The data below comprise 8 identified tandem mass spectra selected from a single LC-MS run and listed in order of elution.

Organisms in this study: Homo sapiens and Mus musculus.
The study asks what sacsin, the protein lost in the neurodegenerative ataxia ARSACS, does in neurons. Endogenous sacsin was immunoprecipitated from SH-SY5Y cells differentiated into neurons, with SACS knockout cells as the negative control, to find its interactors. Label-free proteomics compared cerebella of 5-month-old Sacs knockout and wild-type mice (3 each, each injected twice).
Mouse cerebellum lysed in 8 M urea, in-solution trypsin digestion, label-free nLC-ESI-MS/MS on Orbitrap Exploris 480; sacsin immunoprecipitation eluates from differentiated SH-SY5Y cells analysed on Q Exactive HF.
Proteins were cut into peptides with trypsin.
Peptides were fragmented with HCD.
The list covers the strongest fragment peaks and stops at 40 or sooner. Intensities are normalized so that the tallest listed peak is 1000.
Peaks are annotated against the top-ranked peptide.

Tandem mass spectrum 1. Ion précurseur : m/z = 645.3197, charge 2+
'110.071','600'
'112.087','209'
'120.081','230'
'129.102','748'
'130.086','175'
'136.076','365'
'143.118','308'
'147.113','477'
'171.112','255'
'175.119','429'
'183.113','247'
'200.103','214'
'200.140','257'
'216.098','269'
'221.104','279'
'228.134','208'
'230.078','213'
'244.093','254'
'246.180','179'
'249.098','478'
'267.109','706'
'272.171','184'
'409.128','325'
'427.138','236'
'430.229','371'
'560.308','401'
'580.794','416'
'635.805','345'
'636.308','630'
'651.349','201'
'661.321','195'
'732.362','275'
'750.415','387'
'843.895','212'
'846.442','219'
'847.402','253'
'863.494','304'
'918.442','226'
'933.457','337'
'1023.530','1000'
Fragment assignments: 1023.530 (y8); 129.102 (y1-H2O); 267.109 (b2); 636.308 (parent-H2O(2+)); 110.071 (Imm-H); 249.098 (b2-H2O); 147.113 (y1); 580.794 (y9(2+)); 750.415 (y6); 136.076 (Imm-Y); 409.128 (b3-H2O); 863.494 (y7); 200.140 (QV-CO internal); 427.138 (b3); 228.134 (QV internal); 651.349 (y5); 246.180 (y2); 130.086 (y1-NH3)
Putative IDs: {"EHC[Carbamidomethyl]IVNYQVK": 0.99}

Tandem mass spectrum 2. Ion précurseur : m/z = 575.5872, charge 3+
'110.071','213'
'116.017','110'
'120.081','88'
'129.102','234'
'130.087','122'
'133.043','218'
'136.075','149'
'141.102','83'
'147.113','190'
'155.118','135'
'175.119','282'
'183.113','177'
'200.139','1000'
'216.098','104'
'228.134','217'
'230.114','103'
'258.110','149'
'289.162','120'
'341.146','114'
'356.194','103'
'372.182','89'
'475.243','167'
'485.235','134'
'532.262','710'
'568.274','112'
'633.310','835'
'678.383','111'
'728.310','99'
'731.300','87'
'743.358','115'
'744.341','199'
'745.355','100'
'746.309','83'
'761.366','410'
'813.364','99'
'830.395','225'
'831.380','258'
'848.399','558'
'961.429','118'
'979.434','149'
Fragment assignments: 200.139 (a2); 633.310 (y5); 532.262 (y4); 848.399 (y7); 761.366 (y6); 175.119 (y1); 831.380 (y7-NH3); 830.395 (y7-H2O); 133.043 (Imm-C(cam)); 228.134 (b2); 744.341 (y6-NH3); 475.243 (y3); 979.434 (y8); 258.110 (QE internal); 485.235 (b4); 289.162 (y2); 961.429 (y8-H2O); 743.358 (y6-H2O); 568.274 (b5-H2O); 216.098 (SQ internal); 356.194 (b3); 230.114 (QT internal); 728.310 (b6-H2O); 372.182 (y6-H2O(2+)); 746.309 (b6)
Putative IDs: {"NIQETC[Carbamidomethyl]MSQTGWNR": 0.99}

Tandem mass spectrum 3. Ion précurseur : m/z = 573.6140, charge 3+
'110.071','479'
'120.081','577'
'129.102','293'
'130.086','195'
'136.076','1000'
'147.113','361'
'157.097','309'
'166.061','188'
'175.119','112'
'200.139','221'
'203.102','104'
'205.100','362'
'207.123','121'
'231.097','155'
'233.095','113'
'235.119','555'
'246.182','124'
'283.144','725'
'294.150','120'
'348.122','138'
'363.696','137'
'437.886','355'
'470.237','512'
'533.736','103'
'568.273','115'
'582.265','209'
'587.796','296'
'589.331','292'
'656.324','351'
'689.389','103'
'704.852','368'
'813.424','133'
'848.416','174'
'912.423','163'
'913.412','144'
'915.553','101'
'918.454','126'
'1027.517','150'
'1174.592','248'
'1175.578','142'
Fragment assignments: 136.076 (Imm-Y); 120.081 (Imm-F); 147.113 (y1); 129.102 (y1-H2O); 200.139 (b2); 130.086 (y1-NH3); 813.424 (y6); 246.182 (y2)
Putative IDs: {"KAC[Carbamidomethyl]FVADNKEM[Oxidation]YVK": 0.90}

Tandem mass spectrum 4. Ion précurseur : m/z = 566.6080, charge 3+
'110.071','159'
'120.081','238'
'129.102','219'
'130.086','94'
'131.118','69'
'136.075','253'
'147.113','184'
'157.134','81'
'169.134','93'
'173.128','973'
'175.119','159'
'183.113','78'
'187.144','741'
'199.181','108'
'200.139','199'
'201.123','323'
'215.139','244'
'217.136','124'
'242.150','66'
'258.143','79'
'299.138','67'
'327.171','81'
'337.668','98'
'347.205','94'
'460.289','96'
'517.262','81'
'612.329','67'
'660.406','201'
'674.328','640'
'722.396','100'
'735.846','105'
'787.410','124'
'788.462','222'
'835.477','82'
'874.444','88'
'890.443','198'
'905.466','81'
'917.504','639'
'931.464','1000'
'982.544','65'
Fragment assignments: 136.075 (Imm-Y); 120.081 (Imm-F); 129.102 (y1-H2O); 200.139 (a2); 147.113 (y1); 735.846 (y11(2+)); 722.396 (y5); 130.086 (y1-NH3); 835.477 (y6); 982.544 (y7)
Putative IDs: {"NLDDEEFLQQYRK": 0.90}

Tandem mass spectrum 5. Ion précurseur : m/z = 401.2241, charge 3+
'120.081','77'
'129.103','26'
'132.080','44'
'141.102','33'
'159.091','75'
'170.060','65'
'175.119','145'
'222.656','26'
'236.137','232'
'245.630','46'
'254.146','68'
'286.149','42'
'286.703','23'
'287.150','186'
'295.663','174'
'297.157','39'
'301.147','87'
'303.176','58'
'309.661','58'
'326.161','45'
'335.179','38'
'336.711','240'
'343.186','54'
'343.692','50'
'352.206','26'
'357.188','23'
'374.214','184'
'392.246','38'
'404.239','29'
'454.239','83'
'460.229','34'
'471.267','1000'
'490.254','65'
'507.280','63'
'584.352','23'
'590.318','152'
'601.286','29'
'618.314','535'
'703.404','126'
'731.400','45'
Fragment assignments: 471.267 (y4); 618.314 (b4); 236.137 (y4(2+)); 374.214 (y3); 590.318 (a4); 175.119 (y1); 703.404 (a5); 301.147 (b4-NH3(2+)); 454.239 (y4-NH3); 120.081 (Imm-F); 159.091 (Imm-W); 490.254 (b3); 309.661 (b4(2+)); 303.176 (y2); 343.186 (b2); 245.630 (b3(2+)); 731.400 (b5); 326.161 (b2-NH3); 286.149 (y2-NH3); 297.157 (PAQ internal); 601.286 (b4-NH3); 584.352 (y5); 357.188 (y3-NH3)
Putative IDs: {"WRFQIPAQR": 0.99}

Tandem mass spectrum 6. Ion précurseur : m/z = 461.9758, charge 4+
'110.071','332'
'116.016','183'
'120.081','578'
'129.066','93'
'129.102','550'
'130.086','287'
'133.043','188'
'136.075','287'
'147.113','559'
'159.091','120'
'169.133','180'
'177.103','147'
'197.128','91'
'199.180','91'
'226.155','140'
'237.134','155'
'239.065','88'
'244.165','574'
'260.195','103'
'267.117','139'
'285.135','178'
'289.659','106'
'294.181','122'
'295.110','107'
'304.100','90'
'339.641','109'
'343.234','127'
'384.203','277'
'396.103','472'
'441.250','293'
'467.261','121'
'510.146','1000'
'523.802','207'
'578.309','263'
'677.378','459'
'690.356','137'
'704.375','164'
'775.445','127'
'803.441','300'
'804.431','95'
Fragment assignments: 244.165 (y2); 147.113 (y1); 129.102 (y1-H2O); 130.086 (y1-NH3); 136.075 (Imm-Y); 523.802 (y9(2+)); 133.043 (Imm-C(cam)); 226.155 (y2-H2O); 267.117 (a2); 343.234 (y3); 467.261 (y8(2+)); 295.110 (b2)
Putative IDs: {"YMAC[Carbamidomethyl]C[Carbamidomethyl]LLYRGDVVPK": 0.90}

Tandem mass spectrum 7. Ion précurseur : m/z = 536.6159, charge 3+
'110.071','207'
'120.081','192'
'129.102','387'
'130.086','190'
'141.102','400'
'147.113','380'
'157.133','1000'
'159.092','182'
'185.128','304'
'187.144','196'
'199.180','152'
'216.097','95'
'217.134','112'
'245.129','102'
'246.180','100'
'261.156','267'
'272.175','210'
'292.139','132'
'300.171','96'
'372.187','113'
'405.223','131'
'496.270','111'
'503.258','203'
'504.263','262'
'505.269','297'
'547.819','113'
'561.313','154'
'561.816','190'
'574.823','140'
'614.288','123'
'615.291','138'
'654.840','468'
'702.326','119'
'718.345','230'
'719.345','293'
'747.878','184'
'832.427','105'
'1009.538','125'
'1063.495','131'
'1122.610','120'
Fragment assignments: 654.840 (y12(2+)); 129.102 (y1-H2O); 147.113 (y1); 272.175 (a2); 120.081 (Imm-F); 130.086 (y1-NH3); 747.878 (y13(2+)); 159.092 (Imm-W); 574.823 (y11(2+)); 246.180 (y2); 300.171 (b2)
Putative IDs: {"LWC[Carbamidomethyl]FTVDRGAGVVK": 0.90}

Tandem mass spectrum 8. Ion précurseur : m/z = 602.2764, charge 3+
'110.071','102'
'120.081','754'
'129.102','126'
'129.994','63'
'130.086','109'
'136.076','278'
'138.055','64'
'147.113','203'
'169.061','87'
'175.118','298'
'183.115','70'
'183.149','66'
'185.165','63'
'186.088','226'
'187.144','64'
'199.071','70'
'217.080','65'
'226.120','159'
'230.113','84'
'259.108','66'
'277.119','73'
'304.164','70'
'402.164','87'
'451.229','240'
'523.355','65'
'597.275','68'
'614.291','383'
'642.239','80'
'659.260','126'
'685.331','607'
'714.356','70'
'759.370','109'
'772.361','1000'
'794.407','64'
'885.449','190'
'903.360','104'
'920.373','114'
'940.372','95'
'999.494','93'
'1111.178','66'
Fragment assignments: 772.361 (y6); 120.081 (Imm-F); 685.331 (y5); 614.291 (y4); 175.118 (y1); 136.076 (Imm-Y); 451.229 (y3); 186.088 (b2); 885.449 (y7); 226.120 (y3(2+)); 659.260 (b6); 920.373 (b8); 903.360 (b8-NH3); 999.494 (y8); 402.164 (b4); 169.061 (b2-NH3); 230.113 (TQ internal); 642.239 (b6-NH3); 277.119 (EF internal); 304.164 (y2); 597.275 (y4-NH3); 259.108 (EF-H2O internal)
Putative IDs: {"ANDTQEFNLSAYFER": 0.99}